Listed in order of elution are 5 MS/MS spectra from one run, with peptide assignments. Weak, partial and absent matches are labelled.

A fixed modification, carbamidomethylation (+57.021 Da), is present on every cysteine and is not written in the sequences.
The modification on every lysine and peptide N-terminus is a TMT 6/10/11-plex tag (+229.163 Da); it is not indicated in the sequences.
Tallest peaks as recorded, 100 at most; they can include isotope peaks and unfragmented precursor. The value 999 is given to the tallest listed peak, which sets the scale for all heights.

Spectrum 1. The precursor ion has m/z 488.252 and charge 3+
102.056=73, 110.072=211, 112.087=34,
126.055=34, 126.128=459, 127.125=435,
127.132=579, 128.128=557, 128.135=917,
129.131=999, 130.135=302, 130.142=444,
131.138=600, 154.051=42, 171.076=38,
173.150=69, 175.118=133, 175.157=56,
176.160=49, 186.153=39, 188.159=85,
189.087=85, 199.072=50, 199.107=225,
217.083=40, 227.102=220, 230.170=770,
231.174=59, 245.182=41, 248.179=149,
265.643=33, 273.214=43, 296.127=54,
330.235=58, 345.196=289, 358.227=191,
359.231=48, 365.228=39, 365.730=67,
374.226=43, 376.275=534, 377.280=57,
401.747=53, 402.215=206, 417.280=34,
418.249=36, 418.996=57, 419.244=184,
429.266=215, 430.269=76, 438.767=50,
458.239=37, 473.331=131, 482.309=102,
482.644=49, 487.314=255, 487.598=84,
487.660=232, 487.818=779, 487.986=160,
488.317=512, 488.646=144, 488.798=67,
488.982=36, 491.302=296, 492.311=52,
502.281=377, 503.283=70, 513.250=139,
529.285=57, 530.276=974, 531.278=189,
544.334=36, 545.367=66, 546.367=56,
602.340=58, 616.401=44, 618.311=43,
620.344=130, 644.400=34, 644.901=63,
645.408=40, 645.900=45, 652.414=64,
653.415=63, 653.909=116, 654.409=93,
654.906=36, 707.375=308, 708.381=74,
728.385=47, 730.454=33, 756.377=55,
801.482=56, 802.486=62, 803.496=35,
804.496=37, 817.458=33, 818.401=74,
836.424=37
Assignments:
102.056,immonium E
126.128,tag reporter
127.125,tag reporter
127.132,tag reporter
128.128,tag reporter
128.135,tag reporter
129.131,tag reporter
130.135,tag reporter
130.142,tag reporter
131.138,tag reporter
230.170,whole tag
231.174,whole tag isotope
345.196,b1
374.226,a2
376.275,y1
377.280,y1 isotope
402.215,b2
458.239,y6-H2O++
491.302,y2
502.281,a3
503.283,a3 isotope
513.250,b3-NH3
530.276,b3
531.278,b3 isotope
602.340,y3-H2O
620.344,y3
707.375,y4
708.381,y4 isotope
756.377,b5
818.401,y5-H2O
836.424,y5
Peptide matches:
#1 N(deam)GQPESEDK, confident, 99%
Calculated monoisotopic mass: 1461.7353 Da; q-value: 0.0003; Residues whose order the peaks leave open: none

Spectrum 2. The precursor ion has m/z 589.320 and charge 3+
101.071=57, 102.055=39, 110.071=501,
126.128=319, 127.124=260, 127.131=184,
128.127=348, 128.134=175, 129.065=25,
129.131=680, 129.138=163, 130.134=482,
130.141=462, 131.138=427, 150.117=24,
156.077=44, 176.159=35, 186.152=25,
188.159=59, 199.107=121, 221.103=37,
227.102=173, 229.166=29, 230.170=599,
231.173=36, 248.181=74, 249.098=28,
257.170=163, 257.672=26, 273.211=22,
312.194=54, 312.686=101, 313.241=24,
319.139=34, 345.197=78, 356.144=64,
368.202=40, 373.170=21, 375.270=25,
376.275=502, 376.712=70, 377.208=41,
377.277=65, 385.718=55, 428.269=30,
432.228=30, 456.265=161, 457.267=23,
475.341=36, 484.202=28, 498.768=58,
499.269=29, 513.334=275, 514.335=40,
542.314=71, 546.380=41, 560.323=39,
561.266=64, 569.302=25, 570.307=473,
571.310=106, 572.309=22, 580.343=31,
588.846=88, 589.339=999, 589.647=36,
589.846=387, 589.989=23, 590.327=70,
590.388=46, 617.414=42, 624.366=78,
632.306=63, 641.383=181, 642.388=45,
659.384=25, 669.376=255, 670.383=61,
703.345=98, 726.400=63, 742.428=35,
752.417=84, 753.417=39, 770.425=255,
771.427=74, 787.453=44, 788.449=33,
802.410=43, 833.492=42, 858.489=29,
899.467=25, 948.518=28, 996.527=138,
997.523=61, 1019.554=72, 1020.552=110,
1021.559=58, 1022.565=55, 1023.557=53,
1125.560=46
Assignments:
101.071,immonium Q
102.055,immonium E
110.071,immonium H
126.128,tag reporter
127.124,tag reporter
127.131,tag reporter
128.127,tag reporter
128.134,tag reporter
129.131,tag reporter
129.138,tag reporter
130.134,tag reporter
130.141,tag reporter
131.138,tag reporter
199.107,internal TP
227.102,internal PE
230.170,whole tag
231.173,whole tag isotope
257.170,y2++
257.672,y2++ isotope
312.686,y3-NH3++
356.144,internal PEE
376.275,y1
376.712,y4-H2O++
377.208,y4-NH3++
377.277,y1 isotope
385.718,y4++
428.269,a2
456.265,b2
457.267,b2 isotope
484.202,internal PEEQ
498.768,y6++
499.269,y6++ isotope
513.334,y2
514.335,y2 isotope
542.314,a3
570.307,b3
571.310,b3 isotope
572.309,b3 2nd isotope
624.366,y3-NH3
641.383,a4
642.388,a4 isotope
669.376,b4
670.383,b4 isotope
742.428,a5
752.417,b5-H2O
753.417,b5-H2O isotope
770.425,b5
771.427,b5 isotope
996.527,b7
997.523,b7 isotope
1125.560,b8
Peptide matches:
#1 PENVTPEEQHK, confident, 99%
Calculated monoisotopic mass: 1764.9412 Da; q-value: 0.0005; Residues whose order the peaks leave open: P1-E2, P6-E7

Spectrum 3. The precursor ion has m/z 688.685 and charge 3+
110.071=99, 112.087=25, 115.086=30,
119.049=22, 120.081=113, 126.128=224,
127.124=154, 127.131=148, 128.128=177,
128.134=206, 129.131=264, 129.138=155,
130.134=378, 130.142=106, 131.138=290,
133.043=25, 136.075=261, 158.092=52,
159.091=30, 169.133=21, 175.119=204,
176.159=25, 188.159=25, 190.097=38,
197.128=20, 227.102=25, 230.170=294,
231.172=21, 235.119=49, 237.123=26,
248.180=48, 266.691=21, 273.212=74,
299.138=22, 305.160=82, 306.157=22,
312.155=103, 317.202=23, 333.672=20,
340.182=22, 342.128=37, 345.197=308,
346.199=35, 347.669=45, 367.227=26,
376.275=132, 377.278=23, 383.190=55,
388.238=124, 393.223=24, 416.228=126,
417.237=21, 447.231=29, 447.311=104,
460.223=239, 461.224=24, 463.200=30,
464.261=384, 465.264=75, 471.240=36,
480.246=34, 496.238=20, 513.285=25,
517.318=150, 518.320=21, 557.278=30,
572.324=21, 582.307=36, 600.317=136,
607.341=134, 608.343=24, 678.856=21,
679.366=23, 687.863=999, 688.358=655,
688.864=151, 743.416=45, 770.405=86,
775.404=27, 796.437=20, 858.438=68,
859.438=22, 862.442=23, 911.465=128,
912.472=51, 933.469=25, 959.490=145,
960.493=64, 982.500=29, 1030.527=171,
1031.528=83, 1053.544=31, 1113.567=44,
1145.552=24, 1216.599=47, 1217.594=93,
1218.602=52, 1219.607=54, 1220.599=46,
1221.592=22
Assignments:
126.128,tag reporter
127.124,tag reporter
127.131,tag reporter
128.128,tag reporter
128.134,tag reporter
129.131,tag reporter
129.138,tag reporter
130.134,tag reporter
130.142,tag reporter
131.138,tag reporter
133.043,immonium C(cam)
136.075,immonium Y
230.170,whole tag
231.172,whole tag isotope
317.202,b1
342.128,internal PED
376.275,y1
377.278,y1 isotope
447.311,y2
517.318,b3
518.320,b3 isotope
607.341,y3
608.343,y3 isotope
743.416,b5
770.405,y4
858.438,b6
859.438,b6 isotope
933.469,y5
959.490,b7
960.493,b7 isotope
1030.527,b8
1031.528,b8 isotope
1113.567,b9-H2O
Peptide matches:
#1 SVTPEDTATYYCAK, confident, 99%
Calculated monoisotopic mass: 2063.0287 Da; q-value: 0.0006; Residues whose order the peaks leave open: V2-T3, P4-E5

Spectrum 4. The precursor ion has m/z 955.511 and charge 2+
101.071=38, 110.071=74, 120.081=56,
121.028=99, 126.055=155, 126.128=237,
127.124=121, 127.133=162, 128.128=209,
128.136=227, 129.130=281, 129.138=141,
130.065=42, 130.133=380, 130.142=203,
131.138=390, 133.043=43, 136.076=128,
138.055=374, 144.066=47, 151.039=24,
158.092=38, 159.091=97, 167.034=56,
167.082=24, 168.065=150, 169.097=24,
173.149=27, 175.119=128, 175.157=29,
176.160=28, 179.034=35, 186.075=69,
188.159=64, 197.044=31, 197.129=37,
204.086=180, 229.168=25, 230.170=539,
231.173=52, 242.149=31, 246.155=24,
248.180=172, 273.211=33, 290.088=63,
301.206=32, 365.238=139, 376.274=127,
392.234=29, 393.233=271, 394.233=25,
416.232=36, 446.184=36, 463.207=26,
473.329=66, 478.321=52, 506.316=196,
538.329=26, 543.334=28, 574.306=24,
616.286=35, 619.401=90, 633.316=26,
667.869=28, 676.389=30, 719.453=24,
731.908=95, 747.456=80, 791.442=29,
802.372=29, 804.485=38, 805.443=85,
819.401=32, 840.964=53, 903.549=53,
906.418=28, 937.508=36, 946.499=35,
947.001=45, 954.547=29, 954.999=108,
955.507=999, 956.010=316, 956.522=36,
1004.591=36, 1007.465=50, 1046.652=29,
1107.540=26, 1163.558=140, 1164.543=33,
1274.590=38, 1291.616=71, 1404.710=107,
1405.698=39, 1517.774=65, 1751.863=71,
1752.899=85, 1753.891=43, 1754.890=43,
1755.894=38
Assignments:
101.071,immonium Q
126.128,tag reporter
127.124,tag reporter
127.133,tag reporter
128.128,tag reporter
128.136,tag reporter
129.130,tag reporter
129.138,tag reporter
130.133,tag reporter
130.142,tag reporter
131.138,tag reporter
133.043,immonium C(cam)
136.076,immonium Y
158.092,y1-NH3
159.091,immonium W
175.119,y1
230.170,whole tag
231.173,whole tag isotope
246.155,y2
365.238,a1
393.233,b1
394.233,b1 isotope
446.184,y4-NH3
463.207,y4
478.321,a2
506.316,b2
616.286,y6-NH3
619.401,b3
633.316,y6
747.456,b4
802.372,y7-NH3
804.485,b5
819.401,y7
903.549,b6
906.418,y8
946.499,precursor-H2O++
947.001,precursor-NH3++
955.507,precursor++
956.010,precursor++ isotope
1004.591,b7
1007.465,y9
1163.558,y11
1274.590,y12-NH3
1291.616,y12
1404.710,y13
1517.774,y14
Peptide matches:
#1 YILQGVTSWGLGCAR, confident, 99%
Calculated monoisotopic mass: 1909.0083 Da; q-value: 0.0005; Residues whose order the peaks leave open: G10-L11, G12-C13

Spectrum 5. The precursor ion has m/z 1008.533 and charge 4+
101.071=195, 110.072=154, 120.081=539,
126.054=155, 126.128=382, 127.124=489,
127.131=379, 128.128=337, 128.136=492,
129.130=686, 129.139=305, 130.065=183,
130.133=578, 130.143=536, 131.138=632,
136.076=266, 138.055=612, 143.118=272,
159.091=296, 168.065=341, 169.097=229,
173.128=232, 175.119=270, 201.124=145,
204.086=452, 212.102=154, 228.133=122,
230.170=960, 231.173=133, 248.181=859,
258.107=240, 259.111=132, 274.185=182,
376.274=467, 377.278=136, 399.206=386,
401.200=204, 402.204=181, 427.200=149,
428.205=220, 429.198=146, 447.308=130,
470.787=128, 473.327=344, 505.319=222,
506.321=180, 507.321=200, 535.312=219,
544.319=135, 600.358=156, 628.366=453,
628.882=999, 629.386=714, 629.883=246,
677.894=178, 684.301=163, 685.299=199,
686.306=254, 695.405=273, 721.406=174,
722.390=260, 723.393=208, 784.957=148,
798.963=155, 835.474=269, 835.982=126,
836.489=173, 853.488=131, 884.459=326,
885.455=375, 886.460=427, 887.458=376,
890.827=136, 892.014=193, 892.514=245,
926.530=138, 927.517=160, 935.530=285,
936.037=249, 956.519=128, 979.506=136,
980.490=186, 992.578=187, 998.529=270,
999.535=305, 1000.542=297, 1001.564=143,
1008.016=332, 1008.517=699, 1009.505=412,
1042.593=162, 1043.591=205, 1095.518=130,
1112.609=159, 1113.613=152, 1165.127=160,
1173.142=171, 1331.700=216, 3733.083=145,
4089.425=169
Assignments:
101.071,immonium Q
120.081,immonium F
126.128,tag reporter
127.124,tag reporter
127.131,tag reporter
128.128,tag reporter
128.136,tag reporter
129.130,tag reporter
129.139,tag reporter
130.133,tag reporter
130.143,tag reporter
131.138,tag reporter
136.076,immonium Y
159.091,immonium W
175.119,y1
230.170,whole tag
231.173,whole tag isotope
274.185,y2
628.882,b8++
629.386,b8++ isotope
629.883,b8++ 2nd isotope
784.957,b11++
835.474,b12++
835.982,b12++ isotope
836.489,b12++ 2nd isotope
885.455,y16-H2O++
892.014,b13++
892.514,b13++ isotope
926.530,b14-H2O++
935.530,b14++
936.037,b14++ isotope
1042.593,b16++
1173.142,b18++
Peptide matches:
#1 ESGPSLVKPSQTLSLTCTISGFSLSSYAVDWVR, leaning, 65%
#2 anything else, doubtful, 35%

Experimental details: The biological source of the sample is Bos taurus. Sample details: strain: Holstein; material: blood plasma. Digestion: trypsin. For these measurements the instrument was Q Exactive Plus.